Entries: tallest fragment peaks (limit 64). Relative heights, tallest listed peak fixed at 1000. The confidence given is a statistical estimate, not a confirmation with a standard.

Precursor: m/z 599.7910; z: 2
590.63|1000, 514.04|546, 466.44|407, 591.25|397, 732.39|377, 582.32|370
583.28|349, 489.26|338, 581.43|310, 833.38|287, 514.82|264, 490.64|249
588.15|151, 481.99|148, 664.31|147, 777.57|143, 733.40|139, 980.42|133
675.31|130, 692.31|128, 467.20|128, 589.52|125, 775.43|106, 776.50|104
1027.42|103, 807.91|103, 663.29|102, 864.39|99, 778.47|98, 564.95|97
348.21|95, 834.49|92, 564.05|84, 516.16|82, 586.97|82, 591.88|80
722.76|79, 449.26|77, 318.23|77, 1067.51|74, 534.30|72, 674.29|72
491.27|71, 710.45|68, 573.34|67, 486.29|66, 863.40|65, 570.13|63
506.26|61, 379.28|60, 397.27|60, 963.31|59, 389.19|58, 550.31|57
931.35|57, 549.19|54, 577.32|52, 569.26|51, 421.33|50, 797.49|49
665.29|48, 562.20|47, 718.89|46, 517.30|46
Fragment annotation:
489.26 y5
588.15 y6
675.31 y7
732.39 y8
833.38 y9
980.42 y10
490.64 y10^2+
1067.51 y11
534.30 y11^2+
348.21 b3-H2O
449.26 b4-H2O
506.26 b5-H2O
692.31 b7-H2O
590.63 parent-H2O^2+
733.40 y8 iso1
834.49 y9 iso1
Proposed sequence: MSFTGSVPTGSK
Reliability: 0.99
Modifications: none
Formula: C51H83N13O18S
Calculated monoisotopic mass: 1197.5700 Da
Precursor mass error: -2.1 ppm
Backbone bonds with an ion: 7 of 11
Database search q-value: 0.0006
Measured neutral mass: 1197.567 Da
Order not fixed by the main ion series: P8-K12

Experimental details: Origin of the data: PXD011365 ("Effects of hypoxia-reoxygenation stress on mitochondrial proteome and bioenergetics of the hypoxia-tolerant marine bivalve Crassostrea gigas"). Taxonomy: Magallana gigas. Experimental condition: material: gill mitochondria; extract: phosphoprotein-enriched mitochondrial proteins. Proteolytic enzyme: trypsin. The fragment scans are low resolution (about ±0.5 m/z).